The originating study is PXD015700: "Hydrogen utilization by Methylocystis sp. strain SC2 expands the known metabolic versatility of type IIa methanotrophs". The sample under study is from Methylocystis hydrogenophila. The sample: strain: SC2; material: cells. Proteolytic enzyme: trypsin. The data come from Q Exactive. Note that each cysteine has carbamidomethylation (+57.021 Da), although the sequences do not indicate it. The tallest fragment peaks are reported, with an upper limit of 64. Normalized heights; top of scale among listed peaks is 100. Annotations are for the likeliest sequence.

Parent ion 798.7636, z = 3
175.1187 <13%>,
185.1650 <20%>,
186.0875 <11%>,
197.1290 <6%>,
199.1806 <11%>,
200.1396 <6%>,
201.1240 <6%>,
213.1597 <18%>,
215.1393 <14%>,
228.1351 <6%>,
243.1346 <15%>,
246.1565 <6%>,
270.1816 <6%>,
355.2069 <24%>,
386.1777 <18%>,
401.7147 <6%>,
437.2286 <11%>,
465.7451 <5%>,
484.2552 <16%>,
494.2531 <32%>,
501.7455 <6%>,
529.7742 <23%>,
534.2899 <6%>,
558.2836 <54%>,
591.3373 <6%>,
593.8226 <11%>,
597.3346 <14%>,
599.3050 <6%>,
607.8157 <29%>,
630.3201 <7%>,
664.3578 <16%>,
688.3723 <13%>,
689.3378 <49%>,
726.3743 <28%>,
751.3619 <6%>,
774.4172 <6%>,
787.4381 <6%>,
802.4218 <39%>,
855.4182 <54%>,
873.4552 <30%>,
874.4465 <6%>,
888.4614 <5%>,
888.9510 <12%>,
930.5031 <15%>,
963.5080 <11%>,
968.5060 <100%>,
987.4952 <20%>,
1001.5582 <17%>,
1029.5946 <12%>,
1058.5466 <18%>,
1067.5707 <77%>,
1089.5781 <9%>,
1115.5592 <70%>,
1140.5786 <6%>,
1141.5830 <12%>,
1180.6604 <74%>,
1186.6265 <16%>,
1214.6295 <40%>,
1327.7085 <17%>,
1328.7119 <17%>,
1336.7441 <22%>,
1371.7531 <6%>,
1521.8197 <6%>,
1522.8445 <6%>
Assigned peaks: 185.1650 (internal-VI-CO), 186.0875 (internal-AGG), 200.1396 (y2-H2O), 201.1240 (y2-NH3), 213.1597 (internal-VI), 215.1393 (internal-LE-CO), 228.1351 (internal-AGV), 243.1346 (internal-LE), 270.1816 (internal-GVL), 355.2069 (y3), 386.1777 (b3), 401.7147 (b7^2), 437.2286 (b8^2), 465.7451 (b9^2), 484.2552 (y4), 494.2531 (b10^2), 529.7742 (b11^2), 534.2899 (y9^2), 558.2836 (b12^2), 597.3346 (y5), 599.3050 (b13-NH3^2), 607.8157 (b13^2), 664.3578 (b14^2), 689.3378 (b6), 726.3743 (y6), 802.4218 (b7), 855.4182 (y7), 873.4552 (b8), 968.5060 (y8), 987.4952 (b10), 1058.5466 (b11), 1067.5707 (y9), 1115.5592 (b12), 1180.6604 (y10), 1186.6265 (a13), 1214.6295 (b13), 1327.7085 (b14), 1328.7119 (b14 iso1), 1336.7441 (y12), 1521.8197 (y15), 1522.8445 (b16-NH3)
Best match: NRDGFVIAGGAGVLVLEELEHAK, probability 99%
Molecular formula: C106H172N30O33
Calculated monoisotopic mass: 2393.2703 Da
Mass error: -0.6 ppm
Explained intensity: 83%
Measured neutral mass: 2393.269 Da